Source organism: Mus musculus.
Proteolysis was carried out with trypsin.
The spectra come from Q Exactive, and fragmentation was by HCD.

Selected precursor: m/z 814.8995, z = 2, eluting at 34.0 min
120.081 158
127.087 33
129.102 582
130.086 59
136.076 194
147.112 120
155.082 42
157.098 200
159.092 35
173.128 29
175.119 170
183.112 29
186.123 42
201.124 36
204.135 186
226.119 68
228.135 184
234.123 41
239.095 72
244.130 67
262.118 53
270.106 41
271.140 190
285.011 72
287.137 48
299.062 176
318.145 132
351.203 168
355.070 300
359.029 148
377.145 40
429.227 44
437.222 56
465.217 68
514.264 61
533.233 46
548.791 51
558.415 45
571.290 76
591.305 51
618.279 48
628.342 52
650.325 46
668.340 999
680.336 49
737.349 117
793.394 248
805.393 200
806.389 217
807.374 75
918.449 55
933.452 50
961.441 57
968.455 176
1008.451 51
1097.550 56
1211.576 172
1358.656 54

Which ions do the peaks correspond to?
y1 +K at 147.11, y2 +G at 204.14, y3 +F at 351.20, y4 +Y at 514.26, y5 +G at 571.29, y6 +P at 668.34, y7 +H at 805.39, y8 +Y at 968.46, y9++ +K at 548.79, y10 +D at 1211.58, y11 +F at 1358.66, b1 +(carb)-I at 157.10, b2 +N at 271.14, b4 +FD at 533.23, b7 +KYH at 961.44, y1-NH3 at 130.09, y2-H2O at 186.12, b6-NH3 at 807.37, a1 at 129.10, a7 at 933.45, precursor-NH3++ at 806.39, internal-PG-CO at 127.09, internal-PG at 155.08, internal-NF-CO at 234.12, internal-DK at 244.13, internal-NF at 262.12, internal-PGY at 318.15, internal-NFD at 377.15, internal-KYH at 429.23, internal-PGYF at 465.22, F immonium at 120.08, Y immonium at 136.08

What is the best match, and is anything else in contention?
* (carb)-INFDKYHPGYFGK: 90%